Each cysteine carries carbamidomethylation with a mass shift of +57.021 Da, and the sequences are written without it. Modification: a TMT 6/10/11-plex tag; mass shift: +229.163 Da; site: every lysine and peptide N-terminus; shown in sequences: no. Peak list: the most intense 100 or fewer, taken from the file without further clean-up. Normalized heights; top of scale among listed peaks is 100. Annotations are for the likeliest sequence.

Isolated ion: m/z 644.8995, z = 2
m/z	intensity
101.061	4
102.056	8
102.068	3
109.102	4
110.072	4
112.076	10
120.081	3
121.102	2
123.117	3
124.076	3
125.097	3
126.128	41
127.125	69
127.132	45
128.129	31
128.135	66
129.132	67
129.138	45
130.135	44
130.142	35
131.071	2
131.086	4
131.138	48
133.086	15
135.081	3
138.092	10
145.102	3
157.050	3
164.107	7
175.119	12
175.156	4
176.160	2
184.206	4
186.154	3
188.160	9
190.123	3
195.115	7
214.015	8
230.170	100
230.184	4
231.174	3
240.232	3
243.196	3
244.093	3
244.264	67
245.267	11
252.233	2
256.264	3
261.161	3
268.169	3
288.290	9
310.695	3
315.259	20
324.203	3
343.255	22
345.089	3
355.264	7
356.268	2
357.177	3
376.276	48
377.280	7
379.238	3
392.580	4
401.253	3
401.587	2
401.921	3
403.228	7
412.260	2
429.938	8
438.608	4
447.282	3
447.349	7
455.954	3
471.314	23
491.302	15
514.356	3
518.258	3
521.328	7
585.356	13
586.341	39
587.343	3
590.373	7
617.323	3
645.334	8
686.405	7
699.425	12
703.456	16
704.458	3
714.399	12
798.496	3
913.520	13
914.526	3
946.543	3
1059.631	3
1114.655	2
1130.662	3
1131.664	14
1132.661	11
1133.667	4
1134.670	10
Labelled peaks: 376.276 y1 +K | 491.302 y2 +D | 590.373 y3 +V | 703.456 y4 +L | 946.543 y6 +QD | 343.255 b1 +L | 471.314 b2 +Q | 586.341 b3 +D | 699.425 b4 +L | 798.496 b5 +V | 913.520 b6 +D | 315.259 a1 | 357.177 int(QDL) | 230.170 whole tag | 126.128 reporter ion | 127.125 reporter ion | 127.132 reporter ion | 128.129 reporter ion | 128.135 reporter ion | 129.132 reporter ion | 129.138 reporter ion | 130.135 reporter ion | 130.142 reporter ion | 131.138 reporter ion | 231.174 whole tag M+1 | 377.280 y1 M+1 | 587.343 b3 M+1 | 704.458 y4 M+1 | 914.526 b6 M+1
Call: LQDLVDK (99%)
Modifications: only the fixed ones
Chemical formula: C52[13C]8H103N11[15N]2O17
Matched intensity: 66%
Backbone bonds with an ion: 6 of 6
Neutral mass: 1287.784 Da
Order not fixed by the main ion series: none

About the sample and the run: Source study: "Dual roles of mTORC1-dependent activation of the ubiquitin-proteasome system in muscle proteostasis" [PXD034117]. In terms of species, the sample is from Mus musculus. Digestion of the proteins employed trypsin. Spectra from Q Exactive HF.